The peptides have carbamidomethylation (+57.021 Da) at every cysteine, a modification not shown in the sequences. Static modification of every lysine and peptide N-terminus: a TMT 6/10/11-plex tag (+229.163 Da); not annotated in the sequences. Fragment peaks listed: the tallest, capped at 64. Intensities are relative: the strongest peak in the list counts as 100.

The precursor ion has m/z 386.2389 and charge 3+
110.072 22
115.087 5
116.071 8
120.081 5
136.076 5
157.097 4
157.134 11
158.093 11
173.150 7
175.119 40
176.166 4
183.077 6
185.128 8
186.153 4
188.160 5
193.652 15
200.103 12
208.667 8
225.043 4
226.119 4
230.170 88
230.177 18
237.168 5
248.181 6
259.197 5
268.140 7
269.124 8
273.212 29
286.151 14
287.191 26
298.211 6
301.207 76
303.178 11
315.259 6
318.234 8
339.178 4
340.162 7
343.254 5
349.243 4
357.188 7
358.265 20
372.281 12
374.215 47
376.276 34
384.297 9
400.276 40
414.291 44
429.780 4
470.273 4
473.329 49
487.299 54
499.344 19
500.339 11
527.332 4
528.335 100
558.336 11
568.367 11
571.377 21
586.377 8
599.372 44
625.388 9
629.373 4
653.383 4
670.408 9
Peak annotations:
- AL-CO internal, 157.134
- y1-NH3+, 158.093
- y1+, 175.119
- AL internal, 185.128
- AQ internal, 200.103
- cleaved tag, 230.170
- a1+, 273.212
- y2-NH3+, 286.151
- b1+, 301.207
- y2+, 303.178
- y3-NH3+, 357.188
- y3+, 374.215
- b2+, 414.291
- y4-NH3+, 470.273
- y4+, 487.299
- a3+, 500.339
- b3+, 528.335
- y5+, 558.336
- a4+, 571.377
- b4+, 599.372
- y6+, 629.373
- b5-NH3+, 653.383
- b5+, 670.408
Candidate: AINAALAQR [0.99]
Formula: C47[13C]4H90N15[15N]O14 | Calculated monoisotopic mass: 1155.6927 Da | Matched intensity: 60% | Organism: Homo sapiens | Observed mass: 1155.695 Da

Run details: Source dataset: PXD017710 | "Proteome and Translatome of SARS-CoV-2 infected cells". Taxon: Homo sapiens. The sample: run type: fraction series; material: cells; fraction: 6. Protein digestion was performed with trypsin. Tandem mass spectra were obtained on Q Exactive HF by means of HCD fragmentation.